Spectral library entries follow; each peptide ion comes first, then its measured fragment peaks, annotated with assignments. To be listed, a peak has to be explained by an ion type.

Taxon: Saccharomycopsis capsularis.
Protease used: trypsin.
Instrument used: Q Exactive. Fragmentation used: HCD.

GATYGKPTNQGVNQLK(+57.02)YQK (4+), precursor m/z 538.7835
{129.102, 100} "y1-H2O"
{136.075, 47} "immonium Y"
{101.071, 40} "a2"
{623.347, 20} "y4"
{129.066, 18} "b2"
{147.112, 18} "y1"
{438.233, 16} "y3"
{787.912, 15} "y13++"
{230.112, 13} "b3"
{130.086, 12} "y1-NH3"
{489.767, 9} "y7++"
{978.521, 9} "y7"
{258.143, 8} "y2-NH3"
{736.430, 7} "y5"
{212.102, 6} "b3-H2O"
{275.171, 6} "y2"
{779.396, 6} "y13-NH3++"
{567.814, 6} "y9++"
{441.206, 4} "PTNQ internal"
{597.298, 4} "PTNQGV internal"
{300.130, 4} "NQG internal"
{313.148, 4} "PTN internal"
{477.242, 3} "K(+57.02)YQ internal"
{349.183, 3} "YGK internal"
{257.160, 3} "y2-H2O"
Confidence: 0.90

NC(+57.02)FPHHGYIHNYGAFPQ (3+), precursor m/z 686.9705
{244.128, 100} "y2"
{147.076, 41} "y1"
{120.081, 19} "immonium F"
{110.071, 16} "immonium H"
{275.079, 15} "b2"
{130.050, 15} "y1-NH3"
{227.101, 13} "y2-NH3"
{799.836, 12} "b13++ isotope"
{689.294, 9} "b11++"
{799.340, 9} "b13++"
{422.148, 6} "b3"
{278.112, 6} "NY internal"
{136.076, 5} "immonium Y"
{252.109, 5} "HN internal"
{791.328, 5} "b13-NH3++ isotope"
{834.861, 5} "b14++"
{770.821, 4} "b12++"
{790.822, 4} "b13-NH3++"
{1126.464, 4} "b9"
{632.271, 4} "b10++"
{391.194, 3} "y3"
{826.841, 3} "b14-NH3++ isotope"
{1013.393, 3} "b8"
{335.133, 3} "NYG internal"
{826.342, 3} "b14-NH3++"
{472.192, 3} "HNYG internal"
{258.053, 2} "b2-NH3"
{681.289, 2} "precursor-NH3+++"
{656.255, 2} "b5"
{247.085, 2} "a2"
{680.780, 2} "b11-NH3++"
{1263.531, 2} "b10"
{793.314, 2} "b6"
{226.118, 2} "y2-H2O"
Confidence: 0.99